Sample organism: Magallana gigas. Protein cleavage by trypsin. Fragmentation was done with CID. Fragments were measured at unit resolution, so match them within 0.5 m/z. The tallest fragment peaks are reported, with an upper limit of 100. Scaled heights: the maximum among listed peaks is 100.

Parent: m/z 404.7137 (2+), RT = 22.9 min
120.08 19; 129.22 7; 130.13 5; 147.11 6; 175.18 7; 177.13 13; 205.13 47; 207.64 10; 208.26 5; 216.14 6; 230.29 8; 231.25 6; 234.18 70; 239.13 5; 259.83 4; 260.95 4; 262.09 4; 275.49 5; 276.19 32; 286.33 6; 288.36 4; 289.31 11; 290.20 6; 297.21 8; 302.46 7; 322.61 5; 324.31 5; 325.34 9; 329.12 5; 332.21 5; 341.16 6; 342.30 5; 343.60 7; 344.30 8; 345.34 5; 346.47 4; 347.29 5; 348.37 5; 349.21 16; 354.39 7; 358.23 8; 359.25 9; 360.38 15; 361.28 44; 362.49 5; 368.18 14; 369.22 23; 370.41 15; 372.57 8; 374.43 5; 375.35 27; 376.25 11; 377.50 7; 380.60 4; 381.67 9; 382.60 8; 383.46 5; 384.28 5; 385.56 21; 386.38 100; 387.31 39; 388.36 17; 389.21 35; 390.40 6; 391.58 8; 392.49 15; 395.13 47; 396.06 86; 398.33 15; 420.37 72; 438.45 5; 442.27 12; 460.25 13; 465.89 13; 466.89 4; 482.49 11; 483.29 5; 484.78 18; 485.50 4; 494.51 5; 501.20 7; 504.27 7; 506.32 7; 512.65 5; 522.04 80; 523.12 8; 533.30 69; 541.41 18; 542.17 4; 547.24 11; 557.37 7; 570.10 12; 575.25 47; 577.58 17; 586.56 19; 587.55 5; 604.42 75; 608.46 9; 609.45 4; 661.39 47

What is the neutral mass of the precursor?
807.413 Da, where the mass equals 2 times (m/z − 1.00728).

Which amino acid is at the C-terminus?
Lysine, symbol K.

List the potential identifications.
FGAIADSK
Confidence: 0.99

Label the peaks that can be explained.
147.11 = y1; 177.13 = a2; 205.13 = b2; 216.14 = y2-H2O; 234.18 = y2; 276.19 = b3; 332.21 = y3-NH3; 349.21 = y3; 389.21 = b4; 390.40 = b4 isotope; 396.06 = precursor-H2O++; 420.37 = y4; 442.27 = b5-H2O; 460.25 = b5; 533.30 = y5; 557.37 = b6-H2O; 575.25 = b6; 604.42 = y6; 661.39 = y7

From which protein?
Aminopeptidase N (A0A8W8MFB7), residues 180 to 187 (shared; other genes: 1).